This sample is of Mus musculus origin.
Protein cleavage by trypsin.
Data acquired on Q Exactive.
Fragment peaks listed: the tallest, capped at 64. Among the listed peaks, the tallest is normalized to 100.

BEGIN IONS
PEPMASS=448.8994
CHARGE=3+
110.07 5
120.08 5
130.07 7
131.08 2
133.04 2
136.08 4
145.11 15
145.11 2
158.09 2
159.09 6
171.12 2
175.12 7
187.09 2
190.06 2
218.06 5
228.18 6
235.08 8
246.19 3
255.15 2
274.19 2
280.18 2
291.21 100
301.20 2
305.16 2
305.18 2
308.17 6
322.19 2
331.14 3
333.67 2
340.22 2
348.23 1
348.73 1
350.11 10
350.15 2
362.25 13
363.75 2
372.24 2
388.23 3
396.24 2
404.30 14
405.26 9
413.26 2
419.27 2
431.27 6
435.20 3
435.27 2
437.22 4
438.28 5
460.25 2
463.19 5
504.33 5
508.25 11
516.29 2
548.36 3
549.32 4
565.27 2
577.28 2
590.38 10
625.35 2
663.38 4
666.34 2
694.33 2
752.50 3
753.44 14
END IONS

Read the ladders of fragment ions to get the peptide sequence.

With m/z 448.8994 and charge 3+, the precursor has a neutral mass of 1343.676 Da.

From the C-terminus, the y series, with water plus one proton (19.018) as its origin:
y1 291.21: +272.19 = K(+144.10)
y2 405.26: +114.05 = N
y3 504.33: +99.07 = V
Subtracting the last y ion from MH+: 840.35 = an open gap

b ions, from the N-terminus, starting at a proton (1.007):
b1 308.17: +307.16 = Y with the terminal +144.10
b2 437.22: +129.05 = E
b3 508.25: +71.03 = A
b4 694.33: +186.08 = W

Across the two ladders, b 694.33 to the complement of y 504.33: 147.03 = M(+15.99)

Assigned peptide [iTRAQ4plex]-YEAWM[Oxidation]VNK[iTRAQ4plex], theoretical mass 1343.679 Da.

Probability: 99%
Peaks accounted for: 291.21 y1, 405.26 y2, 504.33 y3, 308.17 b1, 437.22 b2, 508.25 b3, 694.33 b4, 274.19 y1-NH3, 388.23 y2-NH3, 280.18 a1, 666.34 a4, 136.08 immonium Y, 159.09 immonium W, 145.11 cleaved tag